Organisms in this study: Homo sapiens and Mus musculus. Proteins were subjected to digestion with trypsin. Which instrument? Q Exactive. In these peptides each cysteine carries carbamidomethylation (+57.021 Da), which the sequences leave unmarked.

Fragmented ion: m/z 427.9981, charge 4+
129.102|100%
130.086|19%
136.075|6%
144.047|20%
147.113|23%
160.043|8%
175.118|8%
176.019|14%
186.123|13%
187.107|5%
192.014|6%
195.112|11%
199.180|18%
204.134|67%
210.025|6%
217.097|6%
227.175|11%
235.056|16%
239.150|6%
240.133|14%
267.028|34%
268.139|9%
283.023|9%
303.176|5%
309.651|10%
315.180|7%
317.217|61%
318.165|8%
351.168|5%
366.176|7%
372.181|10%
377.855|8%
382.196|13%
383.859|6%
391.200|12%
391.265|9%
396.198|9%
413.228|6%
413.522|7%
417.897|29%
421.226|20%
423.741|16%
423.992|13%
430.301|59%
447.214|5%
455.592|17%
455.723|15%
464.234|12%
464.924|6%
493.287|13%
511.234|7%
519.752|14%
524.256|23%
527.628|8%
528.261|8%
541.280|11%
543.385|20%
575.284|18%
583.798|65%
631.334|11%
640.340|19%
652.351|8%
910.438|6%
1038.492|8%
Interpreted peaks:
y(1) 147.113
y(2) 204.134
y(3) 317.217
y(4) 430.301
y(5) 543.385
b(2) 268.139
b(3) 396.198
b(4) 524.256
b(5) 652.351
b(6)++ 391.200
b(7) 910.438
b(7)++ 455.723
b(8) 1038.492
b(8)++ 519.752
b(9)++ 583.798
b(10)++ 640.340
b(11)+++ 464.924
y(1)-H2O 129.102
y(1)-NH3 130.086
y(2)-H2O 186.123
y(2)-NH3 187.107
b(5)-NH3++ 318.165
b(6)-H2O++ 382.196
b(8)-NH3++ 511.234
b(9)-NH3++ 575.284
b(10)-H2O++ 631.334
precursor-NH3++++ 423.741
int II-CO 199.180
int II 227.175
int RQQ 413.228
precursor-NH3++++ iso1 423.992
Proposed sequence: [Gln->pyro-Glu]-QRQQKEEQKIILGK
Match confidence: 0.99
Modifications: cyclisation to pyroglutamate on the N-terminus; Matched intensity: 66%; Backbone bonds with an ion: 12 of 13; Order not shown by the fragments: Q1-R2